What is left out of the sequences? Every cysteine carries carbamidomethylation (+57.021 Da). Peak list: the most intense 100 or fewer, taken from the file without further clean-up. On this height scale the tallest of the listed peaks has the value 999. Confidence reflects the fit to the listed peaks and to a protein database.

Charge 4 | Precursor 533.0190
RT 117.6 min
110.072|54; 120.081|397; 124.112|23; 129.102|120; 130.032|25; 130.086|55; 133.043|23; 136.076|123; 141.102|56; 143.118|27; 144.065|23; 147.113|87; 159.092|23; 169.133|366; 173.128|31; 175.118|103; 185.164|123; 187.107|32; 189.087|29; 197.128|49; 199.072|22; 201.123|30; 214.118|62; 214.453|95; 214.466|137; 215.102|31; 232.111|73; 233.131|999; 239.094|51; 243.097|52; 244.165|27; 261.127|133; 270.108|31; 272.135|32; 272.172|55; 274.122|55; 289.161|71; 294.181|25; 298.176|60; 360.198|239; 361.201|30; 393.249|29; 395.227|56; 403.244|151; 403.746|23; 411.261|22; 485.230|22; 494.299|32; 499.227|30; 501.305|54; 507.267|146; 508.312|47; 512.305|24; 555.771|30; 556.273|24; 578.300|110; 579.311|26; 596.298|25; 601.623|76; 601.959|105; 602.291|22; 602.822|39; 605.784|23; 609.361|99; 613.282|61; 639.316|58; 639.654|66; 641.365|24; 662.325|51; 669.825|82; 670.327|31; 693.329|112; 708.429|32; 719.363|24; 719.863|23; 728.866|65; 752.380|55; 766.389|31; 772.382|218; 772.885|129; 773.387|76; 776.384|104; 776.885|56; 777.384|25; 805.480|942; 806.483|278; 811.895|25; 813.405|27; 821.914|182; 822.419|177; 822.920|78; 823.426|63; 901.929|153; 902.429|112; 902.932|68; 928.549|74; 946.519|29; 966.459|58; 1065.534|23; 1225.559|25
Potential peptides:
1. GGVICVSHDRELIDAFANR	99%
Modified residues: only the fixed ones
Calculated monoisotopic mass: 2128.0484 Da
Error: -0.7 ppm
Backbone bonds with an ion: 14 of 18
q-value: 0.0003
Precursor neutral mass: 2128.047 Da
Order taken from the database: G1-V3, H8-D9, R10-E11
Annotated peaks:
ion	m/z
H immonium	110.072
F immonium	120.081
C(cam) immonium	133.043
y1	175.118
b3	214.118
y2-NH3	272.135
y2	289.161
y3	360.198
y3 13C	361.201
y4	507.267
y5	578.300
y15^3	601.623
y15^3 13C	601.959
y15^3 13C2	602.291
y10^2	602.822
b11^2	605.784
y16^3	639.316
y16^3 13C	639.654
b12^2	662.325
y6	693.329
y12^2	728.866
y13^2	772.382
y13^2 13C	772.885
y13^2 13C2	773.387
b14^2	776.384
b14^2 13C	776.885
b14^2 13C2	777.384
b15^2	811.895
y14-NH3^2	813.405
y14^2	821.914
y14^2 13C	822.419
y14^2 13C2	822.920
y14^2 13C3	823.426
y15^2	901.929
y15^2 13C	902.429
y15^2 13C2	902.932

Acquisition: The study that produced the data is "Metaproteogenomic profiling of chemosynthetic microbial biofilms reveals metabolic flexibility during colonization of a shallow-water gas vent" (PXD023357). Experimental condition: organism: microbial mat metagenome (Epsilon- and Gammaproteobacteria); material: filamentous microbial biofilm; setting: shallow-water marine gas vent, about 3 m depth; extract: total protein, Laemmli buffer and urea, in-gel trypsin digest; method: label-free nanoLC-MS/MS, C18, Q Exactive HF, data-dependent acquisition. Digestion enzyme: trypsin.